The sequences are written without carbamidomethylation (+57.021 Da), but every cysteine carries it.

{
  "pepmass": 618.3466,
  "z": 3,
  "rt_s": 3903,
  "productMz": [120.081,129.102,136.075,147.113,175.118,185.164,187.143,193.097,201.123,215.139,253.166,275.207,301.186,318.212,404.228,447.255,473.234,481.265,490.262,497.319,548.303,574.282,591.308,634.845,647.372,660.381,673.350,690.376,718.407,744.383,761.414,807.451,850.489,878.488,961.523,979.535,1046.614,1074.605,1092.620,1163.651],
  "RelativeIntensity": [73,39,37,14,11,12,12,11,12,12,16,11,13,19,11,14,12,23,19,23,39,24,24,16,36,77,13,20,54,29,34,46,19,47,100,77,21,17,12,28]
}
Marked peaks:
b(8)-H2O 961.523
b(5) 660.381
b(8) 979.535
b(2)-NH3²⁺ 120.081
b(7) 878.488
b(6) 807.451
y(1)-H2O 129.102
imm. Y 136.075
y(7) 761.414
y(7)-NH3 744.383
b(10) 1163.651
y(5) 591.308
y(5)-NH3 574.282
b(8)-H2O²⁺ 481.265
b(4) 497.319
y(6) 690.376
y(4) 490.262
y(2) 318.212
a(7) 850.489
b(9)-H2O 1074.605
y(1) 147.113
y(2)-NH3 301.186
y(6)-NH3 673.350
b(9) 1092.620
internal-VT 201.123
internal-TI-CO 187.143
internal-TI 215.139
y(4)-NH3 473.234
b(6)²⁺ 404.228
Leading candidate: RVIQYFATIAVTGDK(+43.01)K
Estimated probability: 0.90
Formula: C84H137N23O24
Monoisotopic mass: 1852.0207 Da
Error: -1.5 ppm
Share of listed intensity explained: 79%
Backbone bonds with an ion: 11 of 15
Precursor neutral mass: 1852.018 Da
Stretches of unproven order: R1-Q4, G13-D14

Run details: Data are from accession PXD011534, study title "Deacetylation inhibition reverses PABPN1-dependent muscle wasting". Biological source: Mus musculus. The study asks how reduced PABPN1 levels cause muscle wasting by comparing proteome and acetylome of mouse muscles expressing shRNA against PABPN1 with control muscles. Acetylated peptides were enriched with anti-acetyl-lysine beads and analysed alongside total proteomes. Muscle protein reduced (DTT), alkylated (IAA), trypsin-digested; acetyl-lysine peptides enriched with PTMScan immunoaffinity beads, C18 cleanup; one-hour gradient on Q Exactive HF, technical duplicates. Sample details: genotype: PABPN1 knockdown (shRNA); extract: acetyl-lysine peptide enrichment. Digestion was done with trypsin.